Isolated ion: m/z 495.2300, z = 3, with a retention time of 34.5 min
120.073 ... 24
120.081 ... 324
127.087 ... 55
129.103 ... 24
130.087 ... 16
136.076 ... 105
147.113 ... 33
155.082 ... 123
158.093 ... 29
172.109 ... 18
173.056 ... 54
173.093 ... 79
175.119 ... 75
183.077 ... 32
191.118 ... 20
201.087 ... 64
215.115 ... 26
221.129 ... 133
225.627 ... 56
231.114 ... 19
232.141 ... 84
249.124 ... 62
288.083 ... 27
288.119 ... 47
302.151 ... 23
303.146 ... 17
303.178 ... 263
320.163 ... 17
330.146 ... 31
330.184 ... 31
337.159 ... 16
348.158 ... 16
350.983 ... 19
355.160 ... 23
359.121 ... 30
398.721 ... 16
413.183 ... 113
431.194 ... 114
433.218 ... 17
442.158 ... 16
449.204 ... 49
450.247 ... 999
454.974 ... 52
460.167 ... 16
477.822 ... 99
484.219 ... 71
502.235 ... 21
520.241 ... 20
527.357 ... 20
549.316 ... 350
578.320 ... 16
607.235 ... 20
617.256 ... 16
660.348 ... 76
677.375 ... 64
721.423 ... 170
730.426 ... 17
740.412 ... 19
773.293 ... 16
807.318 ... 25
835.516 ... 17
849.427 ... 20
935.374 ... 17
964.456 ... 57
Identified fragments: y4 (450.247), y5 (549.316), F immonium (120.081), y3 (303.178), internal FT-CO (221.129), b4-H2O (431.194), y2 (232.141), a2 (173.093), y6-NH3 (660.348), y1 (175.119), b2 (201.087), y6 (677.375), internal FT (249.124), y9 (964.456), y4²⁺ (225.627), internal DG (173.056), b4 (449.204), internal TAD (288.119), b2-H2O (183.077), b3-H2O (330.146), internal ADGD (359.121), y1-NH3 (158.093), internal DGD (288.083), y2-NH3 (215.115), b8 (807.318), b5-H2O (502.235), b5 (520.241), y8 (849.427), internal FT-H2O (231.114), y4-NH3 (433.218), b9 (935.374), a3 (320.163), b6-H2O (617.256), b3 (348.158)
Candidate sequences:
* EAFTADGDQVFAGR [99%]
PTMs: none
Monoisotopic mass: 1482.6739 Da
Precursor error: -3.9 ppm
Organism: Homo sapiens
Order not fixed by the main ion series: E1-A2, G7-D8

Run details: Sample from Homo sapiens. Digestion enzyme: trypsin. Fragmentation mode: HCD.